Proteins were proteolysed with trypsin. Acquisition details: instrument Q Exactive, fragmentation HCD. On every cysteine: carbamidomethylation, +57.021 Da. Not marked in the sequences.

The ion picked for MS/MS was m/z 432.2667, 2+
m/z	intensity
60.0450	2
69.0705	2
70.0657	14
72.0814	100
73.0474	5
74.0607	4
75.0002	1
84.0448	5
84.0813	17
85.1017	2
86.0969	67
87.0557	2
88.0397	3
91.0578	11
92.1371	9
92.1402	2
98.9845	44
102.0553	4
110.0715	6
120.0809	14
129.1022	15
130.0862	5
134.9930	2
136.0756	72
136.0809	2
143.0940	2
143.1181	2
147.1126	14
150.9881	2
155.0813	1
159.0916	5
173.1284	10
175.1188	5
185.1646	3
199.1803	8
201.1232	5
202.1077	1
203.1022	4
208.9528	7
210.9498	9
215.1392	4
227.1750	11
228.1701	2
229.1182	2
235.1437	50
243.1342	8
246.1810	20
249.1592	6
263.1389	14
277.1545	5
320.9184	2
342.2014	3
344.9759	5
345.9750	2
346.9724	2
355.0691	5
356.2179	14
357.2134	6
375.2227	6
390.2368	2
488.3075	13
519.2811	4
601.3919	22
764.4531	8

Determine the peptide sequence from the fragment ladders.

The precursor's neutral mass is 862.519 Da, given m/z 432.2667 and charge 2+.

Start at 19.018 (water plus a proton) and follow the y series from the C-terminus:
y1 147.1126: +128.0948 = K
y2 246.1810: +99.0684 = V
y3 375.2227: +129.0417 = E
y4 488.3075: +113.0848 = L/I
y5 601.3919: +113.0844 = L/I
y6 764.4531: +163.0612 = Y
Gap from the last y ion to MH+: 99.07 = V

The matching peptide is VYILEVK; 862.516 Da is its calculated mass. Telling L from I takes more than these masses.

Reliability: 0.99
Annotated peaks: 72.0814 (immonium V), 136.0756 (immonium Y), 86.0969 (immonium L/I), 235.1437 (a2), 601.3919 (y5), 246.1810 (y2), 84.0813 (immonium K-NH3), 129.1022 (y1-H2O), 356.2179 (int(ILE)), 147.1126 (y1), 263.1389 (b2), 488.3075 (y4), 227.1750 (int(IL)), 199.1803 (int(IL-CO)), 243.1342 (int(LE)), 764.4531 (y6), 249.1592 (int(YI-CO)), 375.2227 (y3), 357.2134 (y3-H2O), 130.0862 (y1-NH3), 201.1232 (int(EV-CO)), 277.1545 (int(YI)), 84.0448 (immonium E-H2O), 519.2811 (int(YILE)), 215.1392 (int(LE-CO)), 102.0553 (immonium E), 342.2014 (int(LEV)), 228.1701 (y2-H2O), 229.1182 (int(EV)), 390.2368 (int(YIL))